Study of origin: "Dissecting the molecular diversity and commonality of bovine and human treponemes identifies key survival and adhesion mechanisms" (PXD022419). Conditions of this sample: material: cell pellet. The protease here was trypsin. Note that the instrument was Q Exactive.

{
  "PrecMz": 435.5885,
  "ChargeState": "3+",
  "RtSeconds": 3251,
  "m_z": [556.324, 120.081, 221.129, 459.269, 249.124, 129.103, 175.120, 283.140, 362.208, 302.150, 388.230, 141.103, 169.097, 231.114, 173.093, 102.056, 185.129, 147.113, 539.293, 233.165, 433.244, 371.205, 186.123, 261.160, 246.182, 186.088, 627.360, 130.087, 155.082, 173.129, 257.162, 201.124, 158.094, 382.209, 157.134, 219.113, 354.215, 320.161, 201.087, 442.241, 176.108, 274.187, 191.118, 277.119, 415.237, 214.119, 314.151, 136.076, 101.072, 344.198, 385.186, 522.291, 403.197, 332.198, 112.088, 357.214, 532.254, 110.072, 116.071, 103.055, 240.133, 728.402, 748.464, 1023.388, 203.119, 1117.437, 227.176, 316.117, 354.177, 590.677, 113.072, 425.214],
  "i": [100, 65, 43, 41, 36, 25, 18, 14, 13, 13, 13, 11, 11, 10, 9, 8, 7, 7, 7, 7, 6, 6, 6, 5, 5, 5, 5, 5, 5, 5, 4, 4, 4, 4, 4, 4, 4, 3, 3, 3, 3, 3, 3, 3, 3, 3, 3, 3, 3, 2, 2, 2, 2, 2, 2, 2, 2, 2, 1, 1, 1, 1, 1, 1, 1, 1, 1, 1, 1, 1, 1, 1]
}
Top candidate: AEDIKLIFEVK
Certainty: near certain
Mods: none
Elemental formula: C61H101N13O18
Calculated mass: 1303.7388 Da
Error: +3.8 ppm
Explained intensity: 23%
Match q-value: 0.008
Precursor neutral mass: 1303.744 Da
Marked peaks:
mz,ion
102.056,Imm-E
120.081,Imm-F
129.103,y1-18
130.087,y1-17
147.113,y1
173.093,a2
201.087,b2
246.182,y2
316.117,b3
357.214,y3-18
522.291,y4
539.293,b5-18
748.464,y6
Probable second peptide in the scan: TFIAFTAPANVR, 3+, precursor 436.58. Ions: y1 175.120, b2 249.124, y2 274.187, b3 362.208, y3 388.230, b4 433.244, y4 459.269, y5 556.324, y6 627.360